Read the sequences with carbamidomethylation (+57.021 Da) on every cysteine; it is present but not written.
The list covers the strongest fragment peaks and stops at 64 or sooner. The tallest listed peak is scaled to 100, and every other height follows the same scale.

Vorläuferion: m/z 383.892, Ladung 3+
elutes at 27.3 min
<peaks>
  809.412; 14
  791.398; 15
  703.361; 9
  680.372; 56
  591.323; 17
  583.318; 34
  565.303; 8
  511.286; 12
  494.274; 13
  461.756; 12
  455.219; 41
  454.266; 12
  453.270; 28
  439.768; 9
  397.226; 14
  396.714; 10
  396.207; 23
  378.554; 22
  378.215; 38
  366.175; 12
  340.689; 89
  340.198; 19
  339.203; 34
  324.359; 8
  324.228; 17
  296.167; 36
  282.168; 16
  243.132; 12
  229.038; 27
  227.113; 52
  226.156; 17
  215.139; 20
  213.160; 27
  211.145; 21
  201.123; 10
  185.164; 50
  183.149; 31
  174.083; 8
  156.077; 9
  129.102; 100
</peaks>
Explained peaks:
185.164 → internal-VI-CO
211.145 → b2-NH3
213.160 → internal-VI
215.139 → internal-IE-CO
226.156 → internal-PK
227.113 → y2
243.132 → internal-IE
324.228 → b3-NH3
340.198 → y3
340.689 → y6++
366.175 → internal-DIH
378.215 → parent-NH3+++
396.207 → y7-H2O++
397.226 → b7-NH3++
453.270 → b4-NH3
454.266 → internal-PKDI
455.219 → y4
461.756 → y8++
494.274 → internal-KDIH
511.286 → y9++
565.303 → y5-H2O
583.318 → y5
591.323 → internal-PKDIH
680.372 → y6
791.398 → y7-H2O
809.412 → y7
Peptide call: KVIEPKDIHA, 99%
PTMs: none
Molecular formula: C52H88N14O15
Calculated monoisotopic mass: 1148.6554 Da
Explained intensity: 67%
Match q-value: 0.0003
Protein's organism: Homo sapiens
Precursor neutral mass: 1148.654 Da
Order not shown by the fragments: H9-A10

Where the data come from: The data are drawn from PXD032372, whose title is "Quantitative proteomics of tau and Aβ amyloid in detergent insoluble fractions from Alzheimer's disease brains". organism=Homo sapiens. Conditions of this sample: material: frontal cortex; clinical group: Alzheimer's disease. For digestion, Lys-N was used. Fragmentation was carried out by HCD, with Orbitrap Eclipse as the instrument.